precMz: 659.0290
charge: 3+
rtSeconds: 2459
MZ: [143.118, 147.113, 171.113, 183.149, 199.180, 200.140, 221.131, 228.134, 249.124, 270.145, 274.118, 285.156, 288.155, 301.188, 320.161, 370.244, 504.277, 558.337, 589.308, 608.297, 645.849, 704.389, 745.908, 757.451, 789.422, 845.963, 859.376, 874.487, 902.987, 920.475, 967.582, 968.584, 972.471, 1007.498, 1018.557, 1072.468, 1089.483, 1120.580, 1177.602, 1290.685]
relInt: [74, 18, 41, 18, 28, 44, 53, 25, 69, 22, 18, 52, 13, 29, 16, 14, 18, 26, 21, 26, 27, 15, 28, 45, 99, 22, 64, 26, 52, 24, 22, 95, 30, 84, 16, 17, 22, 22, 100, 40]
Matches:
  AVNISSLLGISTDTVNKDK (confidence 0.99)
PTMs: none
Elemental formula: C84H147N23O31
Explained intensity: 63%
Cleavages seen: 12 of 18
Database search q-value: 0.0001
Order not shown by the fragments: A1-V2, S6-L7, T12-D13, T14-V15, N16-D18
Fragment matches:
  147.113 y_1
  504.277 y_4
  704.389 y_6
  920.475 y_8
  1007.498 y_9
  1120.580 y_10
  1177.602 y_11
  589.308 y_11^2+
  1290.685 y_12
  645.849 y_12^2+
  745.908 y_14^2+
  789.422 y_15^2+
  845.963 y_16^2+
  902.987 y_17^2+
  171.113 b_2
  285.156 b_3
  968.584 b_10
  143.118 a_2
  200.140 internal-NI-28
  228.134 internal-NI
  270.145 internal-ISS-18
  288.155 internal-ISS

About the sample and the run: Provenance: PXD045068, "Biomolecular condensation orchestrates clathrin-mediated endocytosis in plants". Sample organism: Arabidopsis thaliana. Experimental condition: strain: PSB-D; material: cell suspension culture. The sample was digested using trypsin. The instrument used was Q Exactive.